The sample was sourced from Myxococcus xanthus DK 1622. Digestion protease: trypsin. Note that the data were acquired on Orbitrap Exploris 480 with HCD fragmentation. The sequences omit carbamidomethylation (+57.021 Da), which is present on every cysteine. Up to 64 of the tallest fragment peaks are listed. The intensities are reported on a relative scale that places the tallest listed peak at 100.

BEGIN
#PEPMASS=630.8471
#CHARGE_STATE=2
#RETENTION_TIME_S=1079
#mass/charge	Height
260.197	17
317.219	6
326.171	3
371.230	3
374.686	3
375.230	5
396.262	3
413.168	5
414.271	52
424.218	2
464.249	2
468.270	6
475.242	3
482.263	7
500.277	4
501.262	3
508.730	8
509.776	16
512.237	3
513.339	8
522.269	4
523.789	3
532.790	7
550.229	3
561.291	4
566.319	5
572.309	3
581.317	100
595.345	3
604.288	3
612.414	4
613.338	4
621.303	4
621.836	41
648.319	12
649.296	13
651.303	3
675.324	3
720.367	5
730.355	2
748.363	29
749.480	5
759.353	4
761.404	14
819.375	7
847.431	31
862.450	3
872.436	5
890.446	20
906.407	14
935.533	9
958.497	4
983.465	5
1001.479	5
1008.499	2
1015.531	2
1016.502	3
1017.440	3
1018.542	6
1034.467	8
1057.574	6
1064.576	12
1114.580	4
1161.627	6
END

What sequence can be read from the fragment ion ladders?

From precursor m/z 630.8471 and charge 2+, the neutral mass comes to 1259.680 Da.

Series: y; read from: C-terminus; start: water plus a proton (19.018):
y? 317.219: +298.201 = a gap (residues unknown)
y? 414.271: +97.052 = P
y? 513.339: +99.068 = V
y? 612.414: +99.075 = V
y? 935.533: +323.119 = perhaps H + W (order unknown)
y? 1064.576: +129.043 = E
y? 1161.627: +97.051 = P
From the final y ion to the full peptide (MH+): 99.06 = V

Beginning at a proton (1.007), read the b ions from the N-terminus:
b? 326.171: +325.164 = a gap (residues unknown)
b? 512.237: +186.066 = perhaps W, or A + D, or E + G (order unknown)
b? 649.296: +137.059 = H
b? 748.363: +99.067 = V
b? 847.431: +99.068 = V
b? 1057.574: +210.143 = perhaps L/I + P (order unknown)
b? 1114.580: +57.006 = G
(MH+ - H2O) less the final b ion: 128.10 = K

From b 1057.574, y 317.219 and the neutral mass: 113.10 = L/I

From these steps alone: VPE[gap 186.066]HVVPLGK. Any L could be I.

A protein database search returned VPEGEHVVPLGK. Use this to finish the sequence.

The gap of 186.066 is GE, calculated 186.064.
Total: 1259.687 Da calculated, 1259.680 Da from the precursor.

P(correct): 90%
Fragment ions:
* 317.22 = y3
* 414.27 = y4
* 513.34 = y5
* 612.41 = y6
* 935.53 = y9
* 468.27 = y9^2+
* 1064.58 = y10
* 532.79 = y10^2+
* 1161.63 = y11
* 581.32 = y11^2+
* 326.17 = b3
* 512.24 = b5
* 649.30 = b6
* 748.36 = b7
* 374.69 = b7^2+
* 847.43 = b8
* 424.22 = b8^2+
* 1057.57 = b10
* 1114.58 = b11
* 396.26 = y4-H2O
* 523.79 = y10-H2O^2+
* 572.31 = y11-H2O^2+
* 730.36 = b7-H2O
* 621.30 = a6
* 720.37 = a7
* 413.17 = int. PEGE
* 550.23 = int. PEGEH